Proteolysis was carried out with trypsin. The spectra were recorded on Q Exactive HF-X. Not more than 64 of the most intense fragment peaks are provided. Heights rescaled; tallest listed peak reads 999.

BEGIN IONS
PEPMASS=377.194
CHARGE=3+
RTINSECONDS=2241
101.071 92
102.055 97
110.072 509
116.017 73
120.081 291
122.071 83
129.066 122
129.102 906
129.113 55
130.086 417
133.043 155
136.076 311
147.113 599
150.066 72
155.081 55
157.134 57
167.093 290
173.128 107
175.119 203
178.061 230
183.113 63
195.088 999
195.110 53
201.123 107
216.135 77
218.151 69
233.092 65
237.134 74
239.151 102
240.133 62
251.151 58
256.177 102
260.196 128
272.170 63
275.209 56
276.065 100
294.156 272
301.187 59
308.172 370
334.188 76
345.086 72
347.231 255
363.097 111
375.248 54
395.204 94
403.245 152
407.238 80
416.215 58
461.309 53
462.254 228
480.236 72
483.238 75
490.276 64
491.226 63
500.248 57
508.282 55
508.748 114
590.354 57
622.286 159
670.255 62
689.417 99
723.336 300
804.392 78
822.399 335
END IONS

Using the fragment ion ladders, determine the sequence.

Precursor neutral mass is 1128.560 Da (m/z 377.194, charge state 3+).

y series, read from the C-terminus, beginning at water plus a proton (19.018):
y1 147.113: +128.095 = K
y2 260.196: +113.083 = L/I
y3 347.231: +87.035 = S
y4 462.254: +115.023 = D
y5 622.286: +160.032 = C(+57.02)
y6 723.336: +101.050 = T
y7 822.399: +99.063 = V
From the last y ion to the intact peptide (MH+): 307.17 = an open gap

The b series is read from the N-terminus and starts from a proton (1.007):
b? 308.172: +307.165 = an open gap
b? 407.238: +99.066 = V
b? 508.282: +101.044 = T

Sequence with mass gaps: [307.165]VTC[+57.0215]DSLK. Leu and Ile weigh the same, so both are written L.

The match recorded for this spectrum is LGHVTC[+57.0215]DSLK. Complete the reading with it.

307.165: LGH, 307.164 by calculation
Total: 1128.560 Da calculated, 1128.560 Da from the precursor.

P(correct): 99%
Assignments: y_1 +K 147.113 | y_2 +L 260.196 | y_3 +S 347.231 | y_4 +D 462.254 | y_5 +C[+57.0215] 622.286 | y_6 +T 723.336 | y_7 +V 822.399 | y_8++ +H 480.236 | y_9++ +G 508.748 | b_3 +LGH 308.172 | b_4 +V 407.238 | b_5 +T 508.282 | y_1-H2O 129.102 | y_1-NH3 130.086 | y_7-H2O 804.392 | b_5-H2O 490.276 | b_9-H2O++ 483.238 | internal GHV 294.156 | internal C[+57.0215]DS-H2O 345.086 | internal C[+57.0215]DS 363.097 | internal GHVT 395.204 | immonium H 110.072 | immonium C(cam) 133.043